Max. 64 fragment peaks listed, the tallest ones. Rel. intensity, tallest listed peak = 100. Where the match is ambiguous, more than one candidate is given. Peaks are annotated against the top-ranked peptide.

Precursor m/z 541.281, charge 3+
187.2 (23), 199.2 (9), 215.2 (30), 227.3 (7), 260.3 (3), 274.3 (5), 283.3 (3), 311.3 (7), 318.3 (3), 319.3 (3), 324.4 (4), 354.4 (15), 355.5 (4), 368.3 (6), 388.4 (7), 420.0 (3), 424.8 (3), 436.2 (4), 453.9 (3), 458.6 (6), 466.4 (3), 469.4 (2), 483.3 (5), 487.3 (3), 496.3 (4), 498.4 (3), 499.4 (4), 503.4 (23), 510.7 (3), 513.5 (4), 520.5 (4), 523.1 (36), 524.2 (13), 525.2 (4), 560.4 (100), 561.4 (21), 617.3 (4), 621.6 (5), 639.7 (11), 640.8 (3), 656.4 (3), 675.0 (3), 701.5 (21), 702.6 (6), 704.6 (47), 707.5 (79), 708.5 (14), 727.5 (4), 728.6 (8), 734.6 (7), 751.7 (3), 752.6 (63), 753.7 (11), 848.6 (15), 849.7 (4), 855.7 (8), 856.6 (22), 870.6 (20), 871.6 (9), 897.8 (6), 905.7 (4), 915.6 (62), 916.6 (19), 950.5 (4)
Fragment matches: 274.3 = y2 +VR | 388.4 = y3 +N | 503.4 = y4 +D | 560.4 = y5 +G | 707.5 = y6 +F | 354.4 = y6(2+) | 870.6 = y7 +Y | 704.6 = y12(2+) | 215.2 = b2 +TL | 752.6 = b7 | 915.6 = b8 +Y | 675.0 = b12(2+) | 520.5 = b5-18 | 523.1 = b9-18(2+) | 561.4 = y5+i | 708.5 = y6+i | 753.7 = b7+i | 871.6 = y7+i | 916.6 = b8+i
Best candidate: TLPPETLYFGDNVR
ID confidence: 99%
Competing matches: none
Monoisotopic mass: 1620.8148 Da; Matched intensity: 67%; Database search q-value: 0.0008

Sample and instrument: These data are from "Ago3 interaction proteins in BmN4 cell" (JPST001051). Source organism: Bombyx mori. Cleavage enzyme: trypsin. Instrument and fragmentation method: LTQ Orbitrap Velos, CID. Fragment m/z values are accurate only to about 0.5.